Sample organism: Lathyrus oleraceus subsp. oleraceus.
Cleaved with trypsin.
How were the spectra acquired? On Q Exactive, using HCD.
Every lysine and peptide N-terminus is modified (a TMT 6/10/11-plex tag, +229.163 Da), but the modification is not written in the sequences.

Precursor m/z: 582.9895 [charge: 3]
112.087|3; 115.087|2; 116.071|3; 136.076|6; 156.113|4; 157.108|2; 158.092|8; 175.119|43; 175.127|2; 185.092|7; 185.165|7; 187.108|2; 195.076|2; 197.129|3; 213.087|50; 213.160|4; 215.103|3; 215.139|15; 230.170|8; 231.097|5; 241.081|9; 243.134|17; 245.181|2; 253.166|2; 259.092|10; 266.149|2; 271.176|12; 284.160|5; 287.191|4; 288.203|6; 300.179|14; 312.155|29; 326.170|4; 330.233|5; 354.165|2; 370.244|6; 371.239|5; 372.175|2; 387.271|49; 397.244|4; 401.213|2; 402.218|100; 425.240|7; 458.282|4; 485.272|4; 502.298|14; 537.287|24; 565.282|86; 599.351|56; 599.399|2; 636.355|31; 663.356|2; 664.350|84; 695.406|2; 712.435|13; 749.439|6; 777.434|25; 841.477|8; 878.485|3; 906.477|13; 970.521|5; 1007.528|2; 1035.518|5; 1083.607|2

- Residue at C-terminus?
  R, arginine.

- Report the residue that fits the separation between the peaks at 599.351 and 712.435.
  Taking the difference yields 113.084, in agreement with leucine or isoleucine (L/I), residue mass 113.084.

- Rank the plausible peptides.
  GDYVLEELPDVLR
Confidence: confident

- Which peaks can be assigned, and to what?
  m/z 175.119: y1
m/z 288.203: y2
m/z 387.271: y3
m/z 502.298: y4
m/z 599.351: y5
m/z 300.179: y5^2
m/z 712.435: y6
m/z 841.477: y7
m/z 970.521: y8
m/z 1083.607: y9
m/z 287.191: b1
m/z 402.218: b2
m/z 565.282: b3
m/z 664.350: b4
m/z 777.434: b5
m/z 906.477: b6
m/z 1035.518: b7
m/z 157.108: y1-18
m/z 158.092: y1-17
m/z 271.176: y2-17
m/z 370.244: y3-17
m/z 485.272: y4-17
m/z 695.406: y6-17
m/z 537.287: a3
m/z 636.355: a4
m/z 749.439: a5
m/z 878.485: a6
m/z 1007.528: a7
m/z 185.092: PD-28 internal
m/z 185.165: VL-28 internal
m/z 187.108: DV-28 internal
m/z 213.087: PD internal
m/z 213.160: VL internal
m/z 215.103: DV internal
m/z 215.139: LE-28 internal
m/z 231.097: EE-28 internal
m/z 241.081: EE-18 internal
m/z 243.134: LE internal
m/z 259.092: EE internal
m/z 312.155: PDV internal
m/z 326.170: LPD internal
m/z 354.165: LEE-18 internal
m/z 372.175: LEE internal
m/z 425.240: LPDV internal
m/z 112.087: immonium R-17
m/z 136.076: immonium Y
m/z 230.170: whole tag